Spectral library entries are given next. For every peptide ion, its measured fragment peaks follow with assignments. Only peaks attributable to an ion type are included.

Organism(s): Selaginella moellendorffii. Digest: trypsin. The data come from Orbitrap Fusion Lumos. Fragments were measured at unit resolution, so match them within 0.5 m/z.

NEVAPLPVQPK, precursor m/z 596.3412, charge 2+
1. mz 244.2 intensity 139 [b2 or y2]
2. mz 343.2 intensity 264 [b3]
3. mz 414.4 intensity 341 [b4]
4. mz 568.5 intensity 109 [y5]
5. mz 587.7 intensity 701 [p-18^2+]
6. mz 778.7 intensity 999 [y7]
7. mz 779.7 intensity 395 [y7 M+1]
8. mz 820.6 intensity 232 [b8]
9. mz 849.7 intensity 523 [y8]
10. mz 850.7 intensity 253 [y8 M+1]
11. mz 948.8 intensity 282 [y9]
12. mz 949.7 intensity 156 [y9 M+1]
P(correct): 99%

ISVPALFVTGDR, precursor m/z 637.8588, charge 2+
1. mz 282.3 intensity 111 [b3-18]
2. mz 347.3 intensity 27 [y3]
3. mz 448.4 intensity 63 [y4]
4. mz 450.4 intensity 26 [b5-18]
5. mz 488.6 intensity 586 [y9^2+]
6. mz 538.2 intensity 284 [y10^2+]
7. mz 547.5 intensity 73 [y5]
8. mz 563.6 intensity 50 [b6-18]
9. mz 581.5 intensity 35 [b6]
10. mz 629.0 intensity 25 [p-18^2+]
11. mz 694.6 intensity 144 [y6]
12. mz 695.5 intensity 38 [y6 M+1]
13. mz 710.7 intensity 24 [b7-18]
14. mz 807.7 intensity 59 [y7]
15. mz 808.7 intensity 21 [y7 M+1]
16. mz 809.7 intensity 29 [b8-18]
17. mz 878.7 intensity 33 [y8]
18. mz 975.8 intensity 999 [y9]
19. mz 976.7 intensity 415 [y9 M+1]
20. mz 1074.8 intensity 50 [y10]
21. mz 1075.9 intensity 21 [y10 M+1]
P(correct): 99%